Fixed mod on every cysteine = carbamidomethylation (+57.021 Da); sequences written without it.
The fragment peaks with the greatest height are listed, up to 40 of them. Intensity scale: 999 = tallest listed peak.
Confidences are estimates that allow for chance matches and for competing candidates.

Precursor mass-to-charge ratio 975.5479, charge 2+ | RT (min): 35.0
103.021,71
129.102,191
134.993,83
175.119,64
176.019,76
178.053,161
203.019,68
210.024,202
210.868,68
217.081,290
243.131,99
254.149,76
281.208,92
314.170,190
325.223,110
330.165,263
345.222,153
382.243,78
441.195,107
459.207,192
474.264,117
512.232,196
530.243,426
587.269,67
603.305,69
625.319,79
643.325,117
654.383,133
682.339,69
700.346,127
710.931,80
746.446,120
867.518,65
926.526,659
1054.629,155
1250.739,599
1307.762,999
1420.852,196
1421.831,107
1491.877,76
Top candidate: SELEALGPVKPILEELGR (prob. 0.99)
Modified residues: none; Molecular formula: C87H148N22O28; Error: -1.1 ppm; Share of listed intensity explained: 83%; Bonds covered: 12 of 17; From protein: Testis-specific serine kinase substrate (Tsks, O54887); Position in protein: 402-419; Taxon: Mus musculus; Precursor neutral mass: 1949.081 Da; Order taken from the database: S1-E2, P8-V9, P11-L13, L16-G17
Fragment annotation:
103.021,71 <unassigned>
129.102,191 <unassigned>
134.993,83 <unassigned>
175.119,64 <y1>
176.019,76 <unassigned>
178.053,161 <unassigned>
203.019,68 <unassigned>
210.024,202 <unassigned>
210.868,68 <unassigned>
217.081,290 <b2>
243.131,99 <internal EL>
254.149,76 <internal GPV>
281.208,92 <unassigned>
314.170,190 <internal LEA>
325.223,110 <internal PVK>
330.165,263 <b3>
345.222,153 <y3>
382.243,78 <internal GPVK>
441.195,107 <b4-H2O>
459.207,192 <b4>
474.264,117 <y4>
512.232,196 <b5-H2O>
530.243,426 <b5>
587.269,67 <unassigned>
603.305,69 <y5>
625.319,79 <b6-H2O>
643.325,117 <b6>
654.383,133 <y12++>
682.339,69 <b7-H2O>
700.346,127 <b7>
710.931,80 <y13++>
746.446,120 <y14++>
867.518,65 <y16++>
926.526,659 <y8>
1054.629,155 <y9>
1250.739,599 <y11>
1307.762,999 <y12>
1420.852,196 <y13>
1421.831,107 <unassigned>
1491.877,76 <y14>

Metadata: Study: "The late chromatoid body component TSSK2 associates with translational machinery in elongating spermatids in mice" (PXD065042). The sample under study is from Mus musculus. Conditions of this sample: strain: C57BL/6; material: testis lysate; treatment: anti-TSSK2 immunoprecipitation; extract: co-immunoprecipitation on Protein G beads. The proteins were cleaved with trypsin. Note that the data were acquired on Q Exactive HF with HCD fragmentation.